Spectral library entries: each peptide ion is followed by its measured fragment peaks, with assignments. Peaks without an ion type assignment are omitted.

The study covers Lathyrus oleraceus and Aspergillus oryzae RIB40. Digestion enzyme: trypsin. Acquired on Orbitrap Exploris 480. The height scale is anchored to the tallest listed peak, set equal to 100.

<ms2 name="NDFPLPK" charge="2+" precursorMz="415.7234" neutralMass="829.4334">
<peaks>
<ion mass="120.081" height="50" assignment="immonium F"/>
<ion mass="129.102" height="16" assignment="y1-H2O"/>
<ion mass="130.087" height="10" assignment="y1-NH3"/>
<ion mass="147.113" height="17" assignment="y1"/>
<ion mass="183.150" height="4" assignment="int. PL-CO"/>
<ion mass="202.082" height="16" assignment="a2"/>
<ion mass="211.144" height="5" assignment="int. PL"/>
<ion mass="213.051" height="3" assignment="b2-NH3"/>
<ion mass="226.155" height="11" assignment="y2-H2O"/>
<ion mass="227.654" height="5" assignment="y4^2+"/>
<ion mass="230.077" height="24" assignment="b2"/>
<ion mass="244.165" height="100" assignment="y2"/>
<ion mass="245.130" height="6" assignment="int. FP"/>
<ion mass="357.250" height="12" assignment="y3"/>
<ion mass="377.144" height="7" assignment="b3"/>
<ion mass="454.302" height="55" assignment="y4"/>
<ion mass="601.373" height="23" assignment="y5"/>
<ion mass="716.397" height="10" assignment="y6"/>
</peaks>
</ms2>
Conf.: very high

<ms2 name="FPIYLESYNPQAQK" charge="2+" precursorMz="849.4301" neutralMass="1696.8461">
<peaks>
<ion mass="120.081" height="27" assignment="immonium F"/>
<ion mass="136.075" height="39" assignment="immonium Y"/>
<ion mass="183.149" height="46" assignment="int. PI-CO"/>
<ion mass="211.145" height="52" assignment="int. PI"/>
<ion mass="217.135" height="77" assignment="a2"/>
<ion mass="245.129" height="69" assignment="b2"/>
<ion mass="277.156" height="26" assignment="int. IY"/>
<ion mass="346.210" height="28" assignment="y3"/>
<ion mass="358.213" height="32" assignment="b3"/>
<ion mass="374.207" height="39" assignment="int. PIY"/>
<ion mass="521.280" height="33" assignment="b4"/>
<ion mass="571.318" height="100" assignment="y5"/>
<ion mass="685.365" height="30" assignment="y6"/>
<ion mass="935.464" height="57" assignment="y8"/>
<ion mass="1064.504" height="74" assignment="y9"/>
<ion mass="1127.540" height="45" assignment="b9"/>
<ion mass="1177.598" height="57" assignment="y10"/>
<ion mass="1340.653" height="88" assignment="y11"/>
<ion mass="1453.728" height="38" assignment="y12"/>
</peaks>
</ms2>
Conf.: very high

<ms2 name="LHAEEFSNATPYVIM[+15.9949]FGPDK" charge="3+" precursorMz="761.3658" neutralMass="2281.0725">
<peaks>
<ion mass="120.081" height="61" assignment="immonium F"/>
<ion mass="136.076" height="10" assignment="immonium Y"/>
<ion mass="147.113" height="9" assignment="y1"/>
<ion mass="202.083" height="14" assignment="int. SN"/>
<ion mass="223.156" height="8" assignment="a2"/>
<ion mass="233.128" height="40" assignment="int. PY-CO"/>
<ion mass="251.150" height="43" assignment="b2"/>
<ion mass="261.124" height="31" assignment="int. PY"/>
<ion mass="322.188" height="12" assignment="b3"/>
<ion mass="359.193" height="12" assignment="y3"/>
<ion mass="360.192" height="22" assignment="int. PYV"/>
<ion mass="416.215" height="22" assignment="y4"/>
<ion mass="451.225" height="10" assignment="b4"/>
<ion mass="455.706" height="17" assignment="b8-H2O^2+"/>
<ion mass="464.713" height="9" assignment="b8^2+"/>
<ion mass="500.230" height="29" assignment="b9^2+"/>
<ion mass="563.284" height="27" assignment="y5"/>
<ion mass="580.270" height="25" assignment="b5"/>
<ion mass="591.797" height="68" assignment="y10^2+"/>
<ion mass="646.323" height="15" assignment="y6-CH4SO"/>
<ion mass="710.322" height="22" assignment="y6"/>
<ion mass="727.342" height="31" assignment="b6"/>
<ion mass="759.401" height="16" assignment="y7-CH4SO"/>
<ion mass="796.363" height="18" assignment="b7-H2O"/>
<ion mass="814.372" height="23" assignment="b7"/>
<ion mass="823.403" height="41" assignment="y7"/>
<ion mass="910.407" height="13" assignment="b8-H2O"/>
<ion mass="922.469" height="34" assignment="y8"/>
<ion mass="928.416" height="38" assignment="b8"/>
<ion mass="999.450" height="49" assignment="b9"/>
<ion mass="1021.540" height="14" assignment="y9-CH4SO"/>
<ion mass="1082.493" height="19" assignment="b10-H2O"/>
<ion mass="1085.532" height="24" assignment="y9"/>
<ion mass="1100.504" height="25" assignment="b10"/>
<ion mass="1118.586" height="64" assignment="y10-CH4SO"/>
<ion mass="1182.586" height="100" assignment="y10"/>
</peaks>
</ms2>
Conf.: very high

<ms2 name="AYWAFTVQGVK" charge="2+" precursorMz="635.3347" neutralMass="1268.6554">
<peaks>
<ion mass="129.103" height="13" assignment="y1-H2O"/>
<ion mass="136.076" height="58" assignment="immonium Y"/>
<ion mass="147.113" height="14" assignment="y1"/>
<ion mass="159.092" height="100" assignment="immonium W"/>
<ion mass="207.113" height="37" assignment="a2"/>
<ion mass="235.109" height="12" assignment="b2"/>
<ion mass="421.190" height="13" assignment="b3"/>
<ion mass="431.258" height="9" assignment="y4"/>
<ion mass="631.376" height="15" assignment="y6"/>
<ion mass="778.454" height="39" assignment="y7"/>
<ion mass="849.484" height="46" assignment="y8"/>
<ion mass="1035.574" height="22" assignment="y9"/>
</peaks>
</ms2>
Conf.: very high

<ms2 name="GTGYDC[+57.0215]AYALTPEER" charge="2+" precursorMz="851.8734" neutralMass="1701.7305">
<peaks>
<ion mass="175.120" height="42" assignment="y1"/>
<ion mass="530.255" height="42" assignment="y4"/>
<ion mass="631.304" height="79" assignment="y5"/>
<ion mass="744.388" height="76" assignment="y6"/>
<ion mass="815.427" height="96" assignment="y7"/>
<ion mass="978.499" height="100" assignment="y8"/>
<ion mass="1049.538" height="78" assignment="y9"/>
<ion mass="1209.570" height="46" assignment="y10"/>
</peaks>
</ms2>
Conf.: very high

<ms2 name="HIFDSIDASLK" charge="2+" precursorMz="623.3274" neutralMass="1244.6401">
<peaks>
<ion mass="120.081" height="8" assignment="immonium F"/>
<ion mass="129.102" height="14" assignment="y1-H2O"/>
<ion mass="130.086" height="11" assignment="y1-NH3"/>
<ion mass="147.113" height="21" assignment="y1"/>
<ion mass="223.155" height="100" assignment="a2"/>
<ion mass="251.150" height="60" assignment="b2"/>
<ion mass="260.197" height="8" assignment="y2"/>
<ion mass="347.229" height="10" assignment="y3"/>
<ion mass="380.206" height="9" assignment="b3-H2O"/>
<ion mass="418.267" height="17" assignment="y4"/>
<ion mass="733.417" height="10" assignment="y7"/>
<ion mass="828.391" height="11" assignment="b7"/>
<ion mass="848.436" height="13" assignment="y8"/>
<ion mass="968.443" height="11" assignment="b9-H2O"/>
<ion mass="986.459" height="9" assignment="b9"/>
<ion mass="995.507" height="94" assignment="y9"/>
<ion mass="1108.588" height="26" assignment="y10"/>
</peaks>
</ms2>
Conf.: very high